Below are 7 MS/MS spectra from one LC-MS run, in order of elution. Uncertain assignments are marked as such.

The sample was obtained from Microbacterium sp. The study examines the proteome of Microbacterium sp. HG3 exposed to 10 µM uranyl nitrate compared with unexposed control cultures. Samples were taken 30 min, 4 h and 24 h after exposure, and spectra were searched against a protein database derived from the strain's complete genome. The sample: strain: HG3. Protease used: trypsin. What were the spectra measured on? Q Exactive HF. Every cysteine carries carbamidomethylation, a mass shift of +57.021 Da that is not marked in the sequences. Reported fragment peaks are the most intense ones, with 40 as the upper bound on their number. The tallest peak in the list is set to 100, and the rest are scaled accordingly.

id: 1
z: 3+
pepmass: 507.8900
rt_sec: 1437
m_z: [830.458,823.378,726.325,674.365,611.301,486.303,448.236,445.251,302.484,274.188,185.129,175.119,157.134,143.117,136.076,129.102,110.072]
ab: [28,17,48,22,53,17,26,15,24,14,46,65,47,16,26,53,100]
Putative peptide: GGSHLCSPDYCLR
Confidence: probable
Precursor error: -1.2 ppm
Bond coverage: 5 of 12
Peaks accounted for: 110.072 is imm H | 136.076 is imm Y | 175.119 is y1 | 448.236 is y3 | 611.301 is y4 | 726.325 is y5 | 823.378 is y6

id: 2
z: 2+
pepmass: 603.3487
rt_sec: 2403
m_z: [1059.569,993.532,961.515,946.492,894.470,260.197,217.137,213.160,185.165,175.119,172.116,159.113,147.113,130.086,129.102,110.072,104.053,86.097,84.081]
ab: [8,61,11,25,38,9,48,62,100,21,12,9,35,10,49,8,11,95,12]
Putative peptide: LVVFSRDELK
Confidence: probable
Precursor error: +1.1 ppm
Bond coverage: 4 of 9
Peaks accounted for: 84.081 is imm K-NH3 | 86.097 is imm L/I | 129.102 is y1-H2O | 130.086 is y1-NH3 | 147.113 is y1 | 185.165 is a2 | 213.160 is b2 | 260.197 is y2 | 894.470 is y7 | 946.492 is b8 | 993.532 is y8 | 1059.569 is b9

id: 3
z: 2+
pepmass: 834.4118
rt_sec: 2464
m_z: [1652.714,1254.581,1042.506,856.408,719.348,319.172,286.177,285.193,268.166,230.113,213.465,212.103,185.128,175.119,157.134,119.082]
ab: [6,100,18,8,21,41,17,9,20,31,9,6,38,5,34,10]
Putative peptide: AITQPDSVHWVDGSR
Confidence: uncertain
Not ruled out: ALTQPDSVHWVDGSR, uncertain
Peaks accounted for (first sequence): 157.134 is a2 | 175.119 is y1 | 185.128 is b2 | 212.103 is internal TQ-H2O | 230.113 is internal TQ | 268.166 is b3-H2O | 286.177 is b3 | 319.172 is y3 | 719.348 is y6 | 856.408 is y7 | 1042.506 is y9 | 1254.581 is y11

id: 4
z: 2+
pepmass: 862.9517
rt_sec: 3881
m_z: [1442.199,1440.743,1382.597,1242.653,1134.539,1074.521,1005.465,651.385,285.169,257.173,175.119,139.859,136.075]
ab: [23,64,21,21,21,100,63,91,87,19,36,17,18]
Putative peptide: AGRPTAEYLDYVLTR
Confidence: probable
Precursor error: -0.3 ppm
Bond coverage: 4 of 14
Peaks accounted for: 136.075 is imm Y | 175.119 is y1 | 257.173 is a3 | 285.169 is b3 | 651.385 is y5 | 1074.521 is b10 | 1242.653 is y10 | 1440.743 is y12

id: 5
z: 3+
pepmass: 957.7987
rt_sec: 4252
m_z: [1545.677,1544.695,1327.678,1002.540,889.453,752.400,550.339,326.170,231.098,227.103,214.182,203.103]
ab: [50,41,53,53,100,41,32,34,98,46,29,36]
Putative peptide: TESPQDLRDEPFEPEVLHSDLVYR
Confidence: probable
Precursor error: +0.7 ppm
Bond coverage: 6 of 23
Peaks accounted for: 203.103 is a2 | 227.103 is internal EP | 231.098 is b2 | 326.170 is internal PEV | 550.339 is y4 | 752.400 is y6 | 889.453 is y7 | 1002.540 is y8 | 1327.678 is y11 | 1544.695 is b13

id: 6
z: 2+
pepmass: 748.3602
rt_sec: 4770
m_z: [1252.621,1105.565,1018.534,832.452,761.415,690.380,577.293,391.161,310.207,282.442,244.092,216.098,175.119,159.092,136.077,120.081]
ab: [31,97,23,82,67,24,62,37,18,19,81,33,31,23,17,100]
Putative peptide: NEFSWAAIAETTR
Confidence: secure
Precursor error: -3.0 ppm
Bond coverage: 8 of 12
Peaks accounted for: 120.081 is imm F | 159.092 is imm W | 175.119 is y1 | 216.098 is a2 | 244.092 is b2 | 391.161 is b3 | 577.293 is y5 | 690.380 is y6 | 761.415 is y7 | 832.452 is y8 | 1018.534 is y9 | 1105.565 is y10 | 1252.621 is y11

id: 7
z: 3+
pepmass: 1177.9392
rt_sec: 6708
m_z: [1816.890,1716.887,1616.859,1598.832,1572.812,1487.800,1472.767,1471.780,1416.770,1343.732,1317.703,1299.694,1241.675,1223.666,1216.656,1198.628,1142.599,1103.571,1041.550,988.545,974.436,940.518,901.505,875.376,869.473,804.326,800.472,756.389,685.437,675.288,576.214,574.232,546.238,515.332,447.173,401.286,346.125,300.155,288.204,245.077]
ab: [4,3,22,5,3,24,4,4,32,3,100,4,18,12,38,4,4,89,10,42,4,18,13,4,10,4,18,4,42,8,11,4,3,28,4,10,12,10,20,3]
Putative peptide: VNGELKDLATTVTETDEVEAVTIDSTDGLNILR
Confidence: secure
Precursor error: +3.4 ppm
Bond coverage: 23 of 32
Peaks accounted for: 245.077 is internal DE | 288.204 is y2 | 300.155 is internal GEL | 346.125 is internal ETD | 401.286 is y3 | 447.173 is internal TETD | 515.332 is y4 | 685.437 is y6 | 756.389 is b7 | 800.472 is y7 | 869.473 is b8 | 901.505 is y8 | 940.518 is b9 | 988.545 is y9 | 1041.550 is b10 | 1103.571 is y10 | 1142.599 is b11 | 1198.628 is y11-H2O | 1216.656 is y11 | 1223.666 is b12-H2O | 1241.675 is b12 | 1299.694 is y12-H2O | 1317.703 is y12 | 1416.770 is y13 | 1471.780 is b14 | 1487.800 is y14 | 1572.812 is b15 | 1598.832 is y15-H2O | 1616.859 is y15 | 1716.887 is y32(2+) | 1816.890 is b17